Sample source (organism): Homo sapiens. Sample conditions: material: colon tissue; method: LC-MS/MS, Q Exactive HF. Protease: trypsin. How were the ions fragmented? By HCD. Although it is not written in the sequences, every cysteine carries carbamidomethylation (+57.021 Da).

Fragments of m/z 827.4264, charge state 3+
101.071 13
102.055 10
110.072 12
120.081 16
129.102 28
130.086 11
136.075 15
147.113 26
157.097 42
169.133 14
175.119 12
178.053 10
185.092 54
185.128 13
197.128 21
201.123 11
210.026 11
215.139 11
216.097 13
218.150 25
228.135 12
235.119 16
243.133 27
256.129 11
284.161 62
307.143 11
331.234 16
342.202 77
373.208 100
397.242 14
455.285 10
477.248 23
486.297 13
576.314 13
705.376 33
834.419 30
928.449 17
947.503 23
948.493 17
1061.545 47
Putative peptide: SPVINLPHETTGASQLEGSTEIAK as its M+1 isotope 0.80; else SPVIN[+0.9840]LPHETTGASQLEGSTEIAK 0.10
Either deamidation, or the instrument picked a heavier isotope.
Protein: Aprataxin and PNK-like factor (APLF, Q8IW19); Protein positions: 131-154; Measured neutral mass: 2479.257 Da (M+1 peak)
Fragment annotation (best match):
101.071: Q immonium
102.055: E immonium
110.072: H immonium
129.102: y1-H2O
130.086: y1-NH3
147.113: y1
157.097: a2
169.133: internal-PV-CO
185.092: b2
185.128: internal-IA
197.128: internal-PV
201.123: y2-NH3
215.139: internal-LE-CO
216.097: internal-SQ
218.150: y2
228.135: internal-IN
235.119: internal-PH
243.133: internal-LE
284.161: b3
331.234: y3
397.242: b4
477.248: internal-LPHE
705.376: y7
834.419: y8
928.449: y18²⁺
947.503: y9